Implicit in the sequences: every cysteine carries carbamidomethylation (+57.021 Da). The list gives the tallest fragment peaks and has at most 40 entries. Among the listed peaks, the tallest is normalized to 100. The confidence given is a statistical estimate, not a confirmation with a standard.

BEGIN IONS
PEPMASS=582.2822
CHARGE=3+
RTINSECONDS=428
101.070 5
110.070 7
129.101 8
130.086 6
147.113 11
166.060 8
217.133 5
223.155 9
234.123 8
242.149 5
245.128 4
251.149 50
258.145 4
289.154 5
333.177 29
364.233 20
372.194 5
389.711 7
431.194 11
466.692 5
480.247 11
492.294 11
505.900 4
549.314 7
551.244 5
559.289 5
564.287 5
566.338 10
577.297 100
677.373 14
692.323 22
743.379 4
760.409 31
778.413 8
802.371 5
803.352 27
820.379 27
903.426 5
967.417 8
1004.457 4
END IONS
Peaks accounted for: y1+ +K = 147.113, y3+ +GE = 333.177, y4+ +F = 480.247, y5+ +P = 577.297, y5++ = 289.154, y6+ +D = 692.323, y7+ +Q = 820.379, y8+ +M(+15.99) = 967.417, b2+ +LH = 251.149, b3+ +L = 364.233, b4+ +Q = 492.294, b5+ +G = 549.314, b6+ +Q = 677.373, b7+ +T = 778.413, b7++ = 389.711, y1-H2O+ = 129.101, y1-NH3+ = 130.086, y2-H2O+ = 258.145, y5-H2O+ = 559.289, y7-H2O+ = 802.371, y7-NH3+ = 803.352, b7-H2O+ = 760.409, a2+ = 223.155, int(PF-CO) = 217.133, int(LQ) = 242.149, int(PF) = 245.128, int(PFGE) = 431.194, immonium Q = 101.070, immonium H = 110.070
ID: LHLQGQTM(+15.99)QDPFGEK
Posterior probability: 0.99
Mods: oxidation on M8
Calculated mass: 1743.8250 Da
Precursor mass error: -0.1 ppm
Explained intensity: 88%
Bond coverage: 12 of 14
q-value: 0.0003
Residues whose order the peaks leave open: L1-H2, G13-E14

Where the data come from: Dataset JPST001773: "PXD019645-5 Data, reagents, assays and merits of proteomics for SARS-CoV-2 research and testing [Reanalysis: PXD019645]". Digestion enzyme: trypsin. The experiment used Orbitrap Fusion Lumos as its mass spectrometer.